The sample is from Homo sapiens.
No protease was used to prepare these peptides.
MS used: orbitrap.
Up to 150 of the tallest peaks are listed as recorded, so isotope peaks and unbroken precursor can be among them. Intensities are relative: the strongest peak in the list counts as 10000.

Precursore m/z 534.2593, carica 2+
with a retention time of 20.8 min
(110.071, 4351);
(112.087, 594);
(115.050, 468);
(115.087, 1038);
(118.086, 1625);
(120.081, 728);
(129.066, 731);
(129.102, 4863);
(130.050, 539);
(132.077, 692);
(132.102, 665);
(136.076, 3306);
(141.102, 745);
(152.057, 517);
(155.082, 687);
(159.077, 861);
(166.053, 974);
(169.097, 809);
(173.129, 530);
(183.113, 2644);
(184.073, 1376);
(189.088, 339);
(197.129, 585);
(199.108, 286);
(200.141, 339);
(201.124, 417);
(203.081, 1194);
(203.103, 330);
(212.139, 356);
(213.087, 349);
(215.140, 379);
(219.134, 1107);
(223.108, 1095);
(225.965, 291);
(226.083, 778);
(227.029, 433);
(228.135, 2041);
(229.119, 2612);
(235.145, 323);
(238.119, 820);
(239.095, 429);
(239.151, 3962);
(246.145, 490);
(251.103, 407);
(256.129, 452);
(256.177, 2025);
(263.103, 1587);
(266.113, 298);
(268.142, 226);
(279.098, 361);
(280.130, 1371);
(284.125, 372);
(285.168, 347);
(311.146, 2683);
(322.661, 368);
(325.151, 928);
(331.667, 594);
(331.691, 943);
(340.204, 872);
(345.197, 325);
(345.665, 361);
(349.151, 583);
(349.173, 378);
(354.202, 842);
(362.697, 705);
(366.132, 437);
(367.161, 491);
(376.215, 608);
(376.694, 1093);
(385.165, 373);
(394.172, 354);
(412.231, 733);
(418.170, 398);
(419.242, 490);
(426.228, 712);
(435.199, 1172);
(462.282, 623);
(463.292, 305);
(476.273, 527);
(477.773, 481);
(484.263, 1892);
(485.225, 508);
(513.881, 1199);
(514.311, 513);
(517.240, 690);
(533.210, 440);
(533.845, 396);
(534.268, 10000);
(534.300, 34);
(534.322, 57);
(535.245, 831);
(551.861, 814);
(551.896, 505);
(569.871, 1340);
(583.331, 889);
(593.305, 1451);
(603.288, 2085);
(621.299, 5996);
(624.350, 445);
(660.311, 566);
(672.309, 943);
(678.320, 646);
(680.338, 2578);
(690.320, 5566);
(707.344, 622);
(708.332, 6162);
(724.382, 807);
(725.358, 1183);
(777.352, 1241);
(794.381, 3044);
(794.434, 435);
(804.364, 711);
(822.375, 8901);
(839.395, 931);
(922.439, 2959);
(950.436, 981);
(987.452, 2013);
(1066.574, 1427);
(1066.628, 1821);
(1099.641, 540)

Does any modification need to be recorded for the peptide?
No modification to report.

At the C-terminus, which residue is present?
Valine (V)

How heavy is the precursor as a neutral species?
Multiplying (m/z − 1.00728) by 2 gives a neutral mass of 1066.504 Da.

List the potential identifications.
* VRYDSSNQV | 99%

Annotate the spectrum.
118.09  y1
246.15  y2
256.18  b2
419.24  b3
621.30  b5
708.33  b6
822.38  b7
950.44  b8
228.14  y2-H2O
229.12  y2-NH3
239.15  b2-NH3
517.24  b4-NH3
603.29  b5-H2O
690.32  b6-H2O
345.67  b6-H2O 2+
804.36  b7-H2O
593.31  a5
680.34  a6
794.38  a7
922.44  a8
366.13  int(YDS)
435.20  int(RYD)
112.09  imm. R-NH3
136.08  imm. Y